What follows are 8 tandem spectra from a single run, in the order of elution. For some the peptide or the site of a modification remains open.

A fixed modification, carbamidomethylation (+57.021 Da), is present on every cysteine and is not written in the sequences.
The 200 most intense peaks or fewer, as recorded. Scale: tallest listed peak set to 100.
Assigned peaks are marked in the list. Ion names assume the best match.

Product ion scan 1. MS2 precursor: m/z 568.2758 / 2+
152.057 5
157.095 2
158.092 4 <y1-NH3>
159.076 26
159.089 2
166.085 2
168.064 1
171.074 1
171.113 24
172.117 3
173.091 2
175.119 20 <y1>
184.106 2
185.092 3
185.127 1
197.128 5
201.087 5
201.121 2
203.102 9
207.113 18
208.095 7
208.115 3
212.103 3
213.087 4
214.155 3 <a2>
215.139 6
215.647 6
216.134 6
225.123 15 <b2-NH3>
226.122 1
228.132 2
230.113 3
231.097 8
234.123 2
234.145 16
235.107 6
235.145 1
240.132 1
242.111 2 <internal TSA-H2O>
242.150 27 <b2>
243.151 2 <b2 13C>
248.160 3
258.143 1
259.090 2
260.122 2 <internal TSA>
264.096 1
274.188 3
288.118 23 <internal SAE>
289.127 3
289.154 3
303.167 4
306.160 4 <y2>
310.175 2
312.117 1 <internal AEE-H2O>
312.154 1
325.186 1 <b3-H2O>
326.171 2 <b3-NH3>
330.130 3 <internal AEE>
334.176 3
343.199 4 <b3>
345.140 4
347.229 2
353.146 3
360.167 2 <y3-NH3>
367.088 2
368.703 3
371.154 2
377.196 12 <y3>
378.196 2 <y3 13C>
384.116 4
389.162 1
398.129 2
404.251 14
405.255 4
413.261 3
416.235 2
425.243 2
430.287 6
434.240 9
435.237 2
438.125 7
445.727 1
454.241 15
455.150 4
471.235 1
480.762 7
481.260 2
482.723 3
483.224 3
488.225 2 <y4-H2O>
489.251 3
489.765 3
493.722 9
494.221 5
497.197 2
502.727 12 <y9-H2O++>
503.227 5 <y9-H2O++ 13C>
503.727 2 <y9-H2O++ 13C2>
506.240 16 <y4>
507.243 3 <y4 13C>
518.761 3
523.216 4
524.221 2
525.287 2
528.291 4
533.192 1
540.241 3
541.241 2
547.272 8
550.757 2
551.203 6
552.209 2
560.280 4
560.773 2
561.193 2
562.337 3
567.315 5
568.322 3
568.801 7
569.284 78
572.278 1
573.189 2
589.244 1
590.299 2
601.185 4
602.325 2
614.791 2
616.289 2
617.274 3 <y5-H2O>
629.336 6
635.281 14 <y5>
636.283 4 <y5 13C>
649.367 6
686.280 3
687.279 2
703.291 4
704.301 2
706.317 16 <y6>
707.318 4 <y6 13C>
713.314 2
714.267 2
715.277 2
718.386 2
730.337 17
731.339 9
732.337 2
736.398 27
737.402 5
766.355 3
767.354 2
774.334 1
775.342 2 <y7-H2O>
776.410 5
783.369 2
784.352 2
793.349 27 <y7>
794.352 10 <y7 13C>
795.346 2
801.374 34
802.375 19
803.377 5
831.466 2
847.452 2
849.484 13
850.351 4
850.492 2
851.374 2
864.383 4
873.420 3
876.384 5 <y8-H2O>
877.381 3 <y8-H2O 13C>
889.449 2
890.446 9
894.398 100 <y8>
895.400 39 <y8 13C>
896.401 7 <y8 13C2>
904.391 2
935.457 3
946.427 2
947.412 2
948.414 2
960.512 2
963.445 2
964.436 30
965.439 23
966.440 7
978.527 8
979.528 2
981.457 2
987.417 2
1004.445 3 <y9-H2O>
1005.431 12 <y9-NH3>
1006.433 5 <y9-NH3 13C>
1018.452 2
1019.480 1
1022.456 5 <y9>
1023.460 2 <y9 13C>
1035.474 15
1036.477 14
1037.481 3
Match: IQTSAEEAMR (prob. 99%)
Modified residues: none
Mass error: +2.7 ppm
Explained intensity: 34%
Bond coverage: 9 of 9
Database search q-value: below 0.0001

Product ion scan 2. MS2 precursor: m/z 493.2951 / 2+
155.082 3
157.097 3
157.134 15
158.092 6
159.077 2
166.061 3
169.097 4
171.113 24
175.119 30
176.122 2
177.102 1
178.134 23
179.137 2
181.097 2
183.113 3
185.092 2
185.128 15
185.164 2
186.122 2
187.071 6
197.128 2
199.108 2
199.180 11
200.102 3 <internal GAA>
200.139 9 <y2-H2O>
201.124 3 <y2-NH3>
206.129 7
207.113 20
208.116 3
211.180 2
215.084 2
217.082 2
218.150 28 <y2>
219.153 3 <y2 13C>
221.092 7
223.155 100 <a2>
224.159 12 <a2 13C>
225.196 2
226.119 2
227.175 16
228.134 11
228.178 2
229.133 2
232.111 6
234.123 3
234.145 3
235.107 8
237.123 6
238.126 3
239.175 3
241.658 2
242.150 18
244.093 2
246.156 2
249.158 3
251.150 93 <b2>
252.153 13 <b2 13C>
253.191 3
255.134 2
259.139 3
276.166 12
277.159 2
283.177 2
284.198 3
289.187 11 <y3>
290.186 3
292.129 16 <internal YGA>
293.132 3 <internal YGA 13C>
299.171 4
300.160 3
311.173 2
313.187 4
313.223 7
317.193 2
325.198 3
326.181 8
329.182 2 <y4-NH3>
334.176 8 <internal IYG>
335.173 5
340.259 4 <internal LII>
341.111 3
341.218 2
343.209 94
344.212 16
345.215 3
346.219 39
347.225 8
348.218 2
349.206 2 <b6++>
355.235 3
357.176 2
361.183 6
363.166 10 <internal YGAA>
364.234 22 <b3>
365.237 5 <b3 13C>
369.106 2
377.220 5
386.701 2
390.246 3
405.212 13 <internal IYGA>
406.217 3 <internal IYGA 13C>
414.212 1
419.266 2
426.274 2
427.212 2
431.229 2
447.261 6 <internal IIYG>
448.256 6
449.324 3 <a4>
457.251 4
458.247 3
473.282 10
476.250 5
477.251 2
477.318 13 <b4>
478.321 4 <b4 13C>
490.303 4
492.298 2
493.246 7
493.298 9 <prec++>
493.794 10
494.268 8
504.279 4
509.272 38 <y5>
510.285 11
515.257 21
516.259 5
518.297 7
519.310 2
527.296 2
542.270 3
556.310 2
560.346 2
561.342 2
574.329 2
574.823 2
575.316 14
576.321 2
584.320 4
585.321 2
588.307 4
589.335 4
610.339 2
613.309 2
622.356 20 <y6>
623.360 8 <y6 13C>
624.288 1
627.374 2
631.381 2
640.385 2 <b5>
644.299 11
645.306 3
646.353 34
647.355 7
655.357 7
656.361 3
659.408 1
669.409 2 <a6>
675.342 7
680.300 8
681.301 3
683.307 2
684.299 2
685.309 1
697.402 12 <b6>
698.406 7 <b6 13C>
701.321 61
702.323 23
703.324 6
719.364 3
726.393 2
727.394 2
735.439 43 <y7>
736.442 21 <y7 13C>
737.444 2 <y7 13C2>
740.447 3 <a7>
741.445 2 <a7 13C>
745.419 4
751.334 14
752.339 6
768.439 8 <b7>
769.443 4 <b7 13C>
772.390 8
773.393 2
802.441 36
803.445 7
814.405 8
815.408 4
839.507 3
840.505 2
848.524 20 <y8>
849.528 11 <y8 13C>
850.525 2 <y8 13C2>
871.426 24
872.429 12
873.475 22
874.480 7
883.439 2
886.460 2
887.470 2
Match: HLIIYGAAK (prob. 99%)
Modified residues: none
Mass error: -0.0 ppm
Explained intensity: 36%
Bond coverage: 7 of 8
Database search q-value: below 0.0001
Probable co-eluting peptide: LGLGEGDPAR, charge 2, m/z 492.76; its peaks: 171.113 is b2, 175.119 is y1, 246.156 is y2, 284.198 is b3, 341.218 is b4, 343.209 is y3, 515.257 is y5, 644.299 is y6, 701.321 is y7, 814.405 is y8, 871.426 is y9

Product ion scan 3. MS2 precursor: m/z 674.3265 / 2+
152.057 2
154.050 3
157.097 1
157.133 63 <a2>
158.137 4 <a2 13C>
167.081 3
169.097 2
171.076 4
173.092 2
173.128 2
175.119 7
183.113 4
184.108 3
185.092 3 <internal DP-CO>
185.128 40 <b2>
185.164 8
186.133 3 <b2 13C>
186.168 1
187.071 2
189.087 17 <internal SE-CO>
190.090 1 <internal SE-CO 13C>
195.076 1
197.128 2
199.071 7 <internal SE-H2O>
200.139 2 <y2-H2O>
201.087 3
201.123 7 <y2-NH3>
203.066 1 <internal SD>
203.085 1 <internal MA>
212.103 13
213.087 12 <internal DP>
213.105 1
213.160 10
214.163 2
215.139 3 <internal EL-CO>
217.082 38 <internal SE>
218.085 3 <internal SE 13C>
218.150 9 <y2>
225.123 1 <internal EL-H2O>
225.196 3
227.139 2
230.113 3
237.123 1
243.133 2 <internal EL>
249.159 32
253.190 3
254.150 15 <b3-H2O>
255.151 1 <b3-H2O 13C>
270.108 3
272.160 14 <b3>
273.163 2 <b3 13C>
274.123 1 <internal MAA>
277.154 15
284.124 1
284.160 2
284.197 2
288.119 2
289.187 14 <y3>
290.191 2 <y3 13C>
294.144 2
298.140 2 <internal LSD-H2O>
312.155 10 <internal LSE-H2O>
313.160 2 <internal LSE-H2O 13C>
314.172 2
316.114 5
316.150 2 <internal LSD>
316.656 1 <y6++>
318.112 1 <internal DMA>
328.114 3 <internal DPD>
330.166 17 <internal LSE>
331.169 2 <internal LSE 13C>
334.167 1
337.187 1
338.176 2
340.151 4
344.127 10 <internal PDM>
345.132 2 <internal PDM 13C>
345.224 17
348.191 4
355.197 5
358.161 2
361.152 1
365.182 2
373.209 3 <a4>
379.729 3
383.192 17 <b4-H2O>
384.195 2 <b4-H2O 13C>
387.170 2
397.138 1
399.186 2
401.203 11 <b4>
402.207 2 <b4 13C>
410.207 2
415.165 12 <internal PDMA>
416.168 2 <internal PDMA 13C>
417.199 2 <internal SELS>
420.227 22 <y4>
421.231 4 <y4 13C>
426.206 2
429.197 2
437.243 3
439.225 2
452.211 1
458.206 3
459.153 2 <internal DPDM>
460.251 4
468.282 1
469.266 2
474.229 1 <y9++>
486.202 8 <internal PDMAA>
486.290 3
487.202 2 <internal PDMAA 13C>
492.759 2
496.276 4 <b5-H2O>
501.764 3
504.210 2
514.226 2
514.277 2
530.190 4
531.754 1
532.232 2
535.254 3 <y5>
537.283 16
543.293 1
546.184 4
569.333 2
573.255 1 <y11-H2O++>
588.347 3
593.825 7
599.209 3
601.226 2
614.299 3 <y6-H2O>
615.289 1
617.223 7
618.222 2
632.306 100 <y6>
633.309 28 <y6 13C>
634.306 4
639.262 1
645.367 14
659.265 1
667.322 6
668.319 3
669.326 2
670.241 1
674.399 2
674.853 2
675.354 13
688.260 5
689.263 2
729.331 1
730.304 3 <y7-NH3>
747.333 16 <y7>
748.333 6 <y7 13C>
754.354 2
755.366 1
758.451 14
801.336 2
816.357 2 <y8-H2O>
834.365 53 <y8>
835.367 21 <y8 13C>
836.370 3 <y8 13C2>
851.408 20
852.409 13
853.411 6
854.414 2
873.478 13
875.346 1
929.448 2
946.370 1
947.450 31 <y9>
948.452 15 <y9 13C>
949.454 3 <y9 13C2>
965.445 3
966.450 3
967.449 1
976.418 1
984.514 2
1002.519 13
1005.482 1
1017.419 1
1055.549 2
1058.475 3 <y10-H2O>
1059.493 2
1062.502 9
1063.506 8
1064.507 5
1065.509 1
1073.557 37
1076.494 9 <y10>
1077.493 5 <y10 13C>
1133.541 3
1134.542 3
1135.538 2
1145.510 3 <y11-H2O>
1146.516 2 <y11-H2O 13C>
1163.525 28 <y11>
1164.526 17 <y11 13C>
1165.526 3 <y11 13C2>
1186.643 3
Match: ALSELSDPDMAAK (prob. 99%)
Modified residues: none
Mass error: -0.2 ppm
Explained intensity: 59%
Bond coverage: 10 of 12
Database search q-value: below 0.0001

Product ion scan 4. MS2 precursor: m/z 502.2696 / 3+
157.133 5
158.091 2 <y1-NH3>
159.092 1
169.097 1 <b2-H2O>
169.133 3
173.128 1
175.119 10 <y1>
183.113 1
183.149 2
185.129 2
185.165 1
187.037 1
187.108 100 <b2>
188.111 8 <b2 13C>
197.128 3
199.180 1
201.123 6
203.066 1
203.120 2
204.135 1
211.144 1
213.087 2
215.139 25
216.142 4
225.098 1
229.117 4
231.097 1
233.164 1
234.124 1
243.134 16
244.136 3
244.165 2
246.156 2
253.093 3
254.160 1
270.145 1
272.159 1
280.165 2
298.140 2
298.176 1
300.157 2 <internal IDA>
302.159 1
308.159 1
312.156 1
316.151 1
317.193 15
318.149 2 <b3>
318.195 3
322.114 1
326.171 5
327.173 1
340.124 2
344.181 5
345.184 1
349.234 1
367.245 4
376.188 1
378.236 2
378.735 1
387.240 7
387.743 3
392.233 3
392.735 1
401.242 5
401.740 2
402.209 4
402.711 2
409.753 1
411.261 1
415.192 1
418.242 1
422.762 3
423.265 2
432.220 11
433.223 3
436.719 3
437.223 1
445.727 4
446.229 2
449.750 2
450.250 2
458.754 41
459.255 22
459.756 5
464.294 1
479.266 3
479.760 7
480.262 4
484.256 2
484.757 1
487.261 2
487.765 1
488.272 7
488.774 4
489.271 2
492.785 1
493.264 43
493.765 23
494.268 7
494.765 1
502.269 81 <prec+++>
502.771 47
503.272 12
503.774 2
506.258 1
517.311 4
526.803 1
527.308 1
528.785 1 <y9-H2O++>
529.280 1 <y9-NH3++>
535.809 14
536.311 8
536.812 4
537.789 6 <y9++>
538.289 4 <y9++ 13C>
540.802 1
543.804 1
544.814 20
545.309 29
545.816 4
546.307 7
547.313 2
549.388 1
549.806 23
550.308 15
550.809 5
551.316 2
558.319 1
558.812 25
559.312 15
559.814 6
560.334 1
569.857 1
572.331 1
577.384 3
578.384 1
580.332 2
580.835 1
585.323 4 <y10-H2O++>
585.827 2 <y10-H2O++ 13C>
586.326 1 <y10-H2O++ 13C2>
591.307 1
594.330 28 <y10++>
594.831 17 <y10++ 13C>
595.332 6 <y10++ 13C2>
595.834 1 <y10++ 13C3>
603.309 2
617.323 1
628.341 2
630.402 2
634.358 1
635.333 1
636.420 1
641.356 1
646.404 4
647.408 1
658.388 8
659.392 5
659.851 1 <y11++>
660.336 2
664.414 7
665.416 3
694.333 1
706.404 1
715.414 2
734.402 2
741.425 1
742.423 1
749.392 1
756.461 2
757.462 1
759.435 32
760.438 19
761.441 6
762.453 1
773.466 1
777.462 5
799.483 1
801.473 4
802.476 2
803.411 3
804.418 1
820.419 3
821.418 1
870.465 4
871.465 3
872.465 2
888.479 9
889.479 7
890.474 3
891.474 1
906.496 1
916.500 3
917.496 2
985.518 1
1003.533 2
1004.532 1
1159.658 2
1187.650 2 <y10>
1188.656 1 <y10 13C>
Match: SVMIDATYLKAHR (prob. 80%) / something unlisted (prob. 20%)

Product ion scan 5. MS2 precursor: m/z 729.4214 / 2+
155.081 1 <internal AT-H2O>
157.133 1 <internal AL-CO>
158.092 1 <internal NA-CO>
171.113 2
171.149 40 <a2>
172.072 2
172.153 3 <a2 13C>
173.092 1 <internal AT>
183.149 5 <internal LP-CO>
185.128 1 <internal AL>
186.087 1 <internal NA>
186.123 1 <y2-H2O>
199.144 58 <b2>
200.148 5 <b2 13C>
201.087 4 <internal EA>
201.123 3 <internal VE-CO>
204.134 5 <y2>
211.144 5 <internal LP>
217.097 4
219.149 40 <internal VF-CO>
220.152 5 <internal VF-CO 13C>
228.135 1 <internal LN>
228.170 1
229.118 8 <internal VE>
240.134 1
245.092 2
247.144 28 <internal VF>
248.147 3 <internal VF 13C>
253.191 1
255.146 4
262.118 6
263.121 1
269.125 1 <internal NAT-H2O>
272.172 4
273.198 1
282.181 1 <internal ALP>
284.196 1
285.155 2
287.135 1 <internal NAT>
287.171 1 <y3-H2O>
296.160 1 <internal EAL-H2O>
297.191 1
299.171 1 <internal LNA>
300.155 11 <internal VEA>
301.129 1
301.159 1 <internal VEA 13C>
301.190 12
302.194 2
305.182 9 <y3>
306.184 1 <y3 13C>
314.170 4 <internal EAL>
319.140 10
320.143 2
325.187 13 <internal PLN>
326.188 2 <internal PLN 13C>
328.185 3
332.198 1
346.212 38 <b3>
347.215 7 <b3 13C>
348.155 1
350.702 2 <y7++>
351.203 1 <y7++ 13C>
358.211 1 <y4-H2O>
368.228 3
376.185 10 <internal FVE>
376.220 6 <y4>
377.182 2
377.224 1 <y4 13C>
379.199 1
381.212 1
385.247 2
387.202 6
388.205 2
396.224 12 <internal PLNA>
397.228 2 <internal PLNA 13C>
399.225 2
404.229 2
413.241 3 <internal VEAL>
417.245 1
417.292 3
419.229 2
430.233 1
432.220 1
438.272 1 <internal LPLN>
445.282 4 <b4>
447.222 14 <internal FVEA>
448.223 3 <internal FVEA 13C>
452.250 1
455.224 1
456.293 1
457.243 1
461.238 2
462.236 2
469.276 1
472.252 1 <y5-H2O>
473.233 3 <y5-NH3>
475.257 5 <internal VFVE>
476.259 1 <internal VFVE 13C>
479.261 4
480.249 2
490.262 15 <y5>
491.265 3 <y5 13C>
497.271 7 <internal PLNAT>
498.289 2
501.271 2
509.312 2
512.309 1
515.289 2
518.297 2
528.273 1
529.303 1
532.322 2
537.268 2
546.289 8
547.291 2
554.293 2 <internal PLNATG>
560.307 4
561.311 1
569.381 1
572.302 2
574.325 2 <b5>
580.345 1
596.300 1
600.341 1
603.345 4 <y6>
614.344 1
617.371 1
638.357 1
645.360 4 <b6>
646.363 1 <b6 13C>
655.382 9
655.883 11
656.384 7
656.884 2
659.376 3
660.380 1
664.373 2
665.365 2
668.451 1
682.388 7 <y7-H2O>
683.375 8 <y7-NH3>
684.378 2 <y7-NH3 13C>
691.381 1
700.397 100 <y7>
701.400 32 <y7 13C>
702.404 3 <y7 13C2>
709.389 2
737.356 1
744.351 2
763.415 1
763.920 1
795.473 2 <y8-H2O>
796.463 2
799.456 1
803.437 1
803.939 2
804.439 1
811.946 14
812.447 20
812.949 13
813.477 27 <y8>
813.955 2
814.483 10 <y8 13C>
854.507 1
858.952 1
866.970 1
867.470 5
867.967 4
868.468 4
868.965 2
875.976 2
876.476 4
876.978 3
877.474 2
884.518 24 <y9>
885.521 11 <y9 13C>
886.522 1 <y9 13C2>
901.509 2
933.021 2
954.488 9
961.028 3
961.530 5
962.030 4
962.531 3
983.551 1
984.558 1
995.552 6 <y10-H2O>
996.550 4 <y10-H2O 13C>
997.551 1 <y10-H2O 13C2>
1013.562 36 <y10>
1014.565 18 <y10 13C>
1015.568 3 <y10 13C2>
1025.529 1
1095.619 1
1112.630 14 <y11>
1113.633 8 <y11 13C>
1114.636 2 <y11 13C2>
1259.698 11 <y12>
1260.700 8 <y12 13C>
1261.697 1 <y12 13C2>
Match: VVFVEALPLNATGK (prob. 99%)
Modified residues: none
Mass error: -0.5 ppm
Explained intensity: 70%
Bond coverage: 11 of 13
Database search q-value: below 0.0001
Probable co-eluting peptide: FNGLQPTDGLREGEVLALPR, charge 3, m/z 728.06; its peaks: 262.118 is b2, 272.172 is y2, 319.140 is b3, 456.293 is y4, 569.381 is y5, 854.507 is y8, 983.551 is y9

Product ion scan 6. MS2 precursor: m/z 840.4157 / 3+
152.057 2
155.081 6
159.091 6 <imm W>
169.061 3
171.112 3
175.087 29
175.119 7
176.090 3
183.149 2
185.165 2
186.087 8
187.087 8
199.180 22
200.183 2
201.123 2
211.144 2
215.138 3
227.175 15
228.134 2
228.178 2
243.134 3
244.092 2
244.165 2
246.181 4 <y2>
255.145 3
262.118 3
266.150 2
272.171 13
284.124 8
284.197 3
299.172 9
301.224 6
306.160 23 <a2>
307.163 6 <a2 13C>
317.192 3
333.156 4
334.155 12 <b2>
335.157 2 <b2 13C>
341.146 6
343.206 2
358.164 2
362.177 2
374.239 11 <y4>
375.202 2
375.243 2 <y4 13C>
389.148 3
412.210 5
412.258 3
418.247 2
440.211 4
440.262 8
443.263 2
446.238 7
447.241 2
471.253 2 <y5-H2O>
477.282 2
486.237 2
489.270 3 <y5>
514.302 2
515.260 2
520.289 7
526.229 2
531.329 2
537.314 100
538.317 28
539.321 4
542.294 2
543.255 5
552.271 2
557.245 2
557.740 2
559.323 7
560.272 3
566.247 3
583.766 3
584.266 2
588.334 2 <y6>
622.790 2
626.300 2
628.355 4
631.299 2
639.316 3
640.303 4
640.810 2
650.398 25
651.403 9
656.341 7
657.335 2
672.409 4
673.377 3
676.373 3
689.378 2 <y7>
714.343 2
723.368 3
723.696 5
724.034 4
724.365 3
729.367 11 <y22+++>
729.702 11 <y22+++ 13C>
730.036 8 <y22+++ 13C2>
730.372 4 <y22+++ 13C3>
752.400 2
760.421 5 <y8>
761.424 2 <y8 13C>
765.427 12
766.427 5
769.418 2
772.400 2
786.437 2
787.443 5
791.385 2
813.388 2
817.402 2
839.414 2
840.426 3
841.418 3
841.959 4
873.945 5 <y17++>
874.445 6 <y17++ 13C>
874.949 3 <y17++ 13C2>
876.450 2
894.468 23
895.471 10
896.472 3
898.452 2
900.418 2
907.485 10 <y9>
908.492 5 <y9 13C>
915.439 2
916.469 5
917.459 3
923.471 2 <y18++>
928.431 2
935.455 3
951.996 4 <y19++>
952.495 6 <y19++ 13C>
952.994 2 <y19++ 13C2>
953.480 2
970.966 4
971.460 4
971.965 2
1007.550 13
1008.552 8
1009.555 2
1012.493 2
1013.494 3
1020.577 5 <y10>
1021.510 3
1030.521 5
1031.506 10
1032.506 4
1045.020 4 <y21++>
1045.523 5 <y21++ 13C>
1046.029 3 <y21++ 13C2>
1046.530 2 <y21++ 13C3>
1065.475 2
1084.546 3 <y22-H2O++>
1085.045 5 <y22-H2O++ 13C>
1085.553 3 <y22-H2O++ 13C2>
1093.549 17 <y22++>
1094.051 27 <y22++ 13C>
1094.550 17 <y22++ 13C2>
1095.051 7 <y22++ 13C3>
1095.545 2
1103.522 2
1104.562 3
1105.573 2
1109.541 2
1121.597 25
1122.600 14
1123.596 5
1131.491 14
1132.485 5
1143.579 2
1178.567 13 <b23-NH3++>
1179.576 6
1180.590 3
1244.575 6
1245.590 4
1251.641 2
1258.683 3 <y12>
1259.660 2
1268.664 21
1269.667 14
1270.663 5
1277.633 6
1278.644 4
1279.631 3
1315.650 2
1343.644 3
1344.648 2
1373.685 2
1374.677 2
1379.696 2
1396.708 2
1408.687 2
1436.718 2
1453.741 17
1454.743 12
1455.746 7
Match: FWPGEGVGMGKDHTIFATVDGAVK (prob. 99%)
Modified residues: none
Mass error: -2.5 ppm
Explained intensity: 24%
Bond coverage: 14 of 23
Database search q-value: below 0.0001

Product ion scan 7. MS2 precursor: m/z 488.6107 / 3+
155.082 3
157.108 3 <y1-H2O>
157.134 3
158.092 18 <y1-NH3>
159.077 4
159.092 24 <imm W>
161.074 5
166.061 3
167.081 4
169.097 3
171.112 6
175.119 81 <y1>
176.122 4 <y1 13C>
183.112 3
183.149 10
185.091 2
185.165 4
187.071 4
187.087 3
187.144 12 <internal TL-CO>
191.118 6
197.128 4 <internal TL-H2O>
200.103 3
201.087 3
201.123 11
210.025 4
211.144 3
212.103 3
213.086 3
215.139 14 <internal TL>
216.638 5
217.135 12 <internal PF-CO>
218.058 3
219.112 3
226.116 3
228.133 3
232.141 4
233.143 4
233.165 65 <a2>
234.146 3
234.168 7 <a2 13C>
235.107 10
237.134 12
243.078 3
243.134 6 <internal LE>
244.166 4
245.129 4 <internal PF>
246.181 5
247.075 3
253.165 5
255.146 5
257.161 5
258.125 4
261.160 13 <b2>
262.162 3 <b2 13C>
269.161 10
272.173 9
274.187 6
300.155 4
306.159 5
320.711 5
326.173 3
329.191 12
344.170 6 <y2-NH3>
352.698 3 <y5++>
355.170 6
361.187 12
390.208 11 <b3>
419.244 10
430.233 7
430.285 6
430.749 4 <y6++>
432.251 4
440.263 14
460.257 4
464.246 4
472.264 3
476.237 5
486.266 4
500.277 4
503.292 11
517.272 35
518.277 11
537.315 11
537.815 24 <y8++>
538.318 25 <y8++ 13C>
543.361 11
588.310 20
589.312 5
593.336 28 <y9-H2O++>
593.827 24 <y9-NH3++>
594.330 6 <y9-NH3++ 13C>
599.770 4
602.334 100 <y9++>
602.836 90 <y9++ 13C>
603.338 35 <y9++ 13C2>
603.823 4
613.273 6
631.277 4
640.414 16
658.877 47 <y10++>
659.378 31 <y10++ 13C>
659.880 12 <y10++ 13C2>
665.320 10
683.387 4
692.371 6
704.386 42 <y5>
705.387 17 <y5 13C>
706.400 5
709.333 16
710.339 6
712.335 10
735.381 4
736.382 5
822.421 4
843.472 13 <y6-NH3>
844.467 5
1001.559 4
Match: FLETLRPFVWR (prob. 99%)
Modified residues: none
Mass error: +1.2 ppm
Explained intensity: 60%
Bond coverage: 6 of 10
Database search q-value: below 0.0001

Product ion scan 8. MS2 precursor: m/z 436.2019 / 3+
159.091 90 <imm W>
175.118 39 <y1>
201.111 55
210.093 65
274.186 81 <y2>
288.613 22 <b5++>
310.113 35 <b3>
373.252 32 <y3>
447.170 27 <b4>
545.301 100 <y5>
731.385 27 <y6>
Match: HGDHEWGDVVR (prob. 99%)
Modified residues: none
Mass error: -0.9 ppm
Explained intensity: 79%
Bond coverage: 7 of 10
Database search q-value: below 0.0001

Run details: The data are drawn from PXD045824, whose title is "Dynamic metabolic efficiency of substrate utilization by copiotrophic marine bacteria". The study's record names Alteromonas macleodii and Ruegeria pomeroyi DSS-3. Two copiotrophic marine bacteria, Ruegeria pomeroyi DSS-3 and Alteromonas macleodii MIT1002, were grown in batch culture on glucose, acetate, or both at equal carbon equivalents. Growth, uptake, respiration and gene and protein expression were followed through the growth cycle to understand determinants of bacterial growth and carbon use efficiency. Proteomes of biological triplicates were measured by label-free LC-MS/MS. Sample details: strain: DSS-3; material: cells; medium: glucose + acetate. Digestion of the proteins employed trypsin. Which instrument? Orbitrap Fusion.